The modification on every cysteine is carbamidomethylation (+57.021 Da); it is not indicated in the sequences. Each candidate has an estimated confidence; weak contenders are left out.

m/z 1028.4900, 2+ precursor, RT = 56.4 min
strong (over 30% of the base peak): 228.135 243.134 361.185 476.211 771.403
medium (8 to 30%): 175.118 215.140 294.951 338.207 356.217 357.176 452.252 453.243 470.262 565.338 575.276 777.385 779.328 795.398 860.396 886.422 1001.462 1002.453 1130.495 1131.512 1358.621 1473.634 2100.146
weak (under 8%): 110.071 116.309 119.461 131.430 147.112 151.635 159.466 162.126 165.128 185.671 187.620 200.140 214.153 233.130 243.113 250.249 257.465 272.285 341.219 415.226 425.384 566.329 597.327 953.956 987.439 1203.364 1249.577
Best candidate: ELINIDDLEDDPVVN[Deamidated]GER (confidence 0.99)
Chemical formula: C86H138N22O36
Matched intensity: 72%
Protein: Ribosome quality control complex subunit TCF25 (TCF25, Q9BQ70)
Residues: 63-80
Observed mass: 2054.965 Da
Peak assignments: 175.118 y1 | 200.140 IN-CO internal | 215.140 a2 | 228.135 IN internal | 243.134 b2 | 338.207 b3-H2O | 341.219 LIN internal | 356.217 b3 | 361.185 y3 | 452.252 b4-H2O | 453.243 b4-NH3 | 470.262 b4 | 476.211 y4 | 565.338 b5-H2O | 566.329 b5-NH3 | 575.276 y5 | 771.403 y7 | 795.398 b7-H2O | 886.422 y8 | 1001.462 y9 | 1130.495 y10 | 1358.621 y12 | 1473.634 y13

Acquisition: Sample origin: Homo sapiens. Ions fragmented via HCD.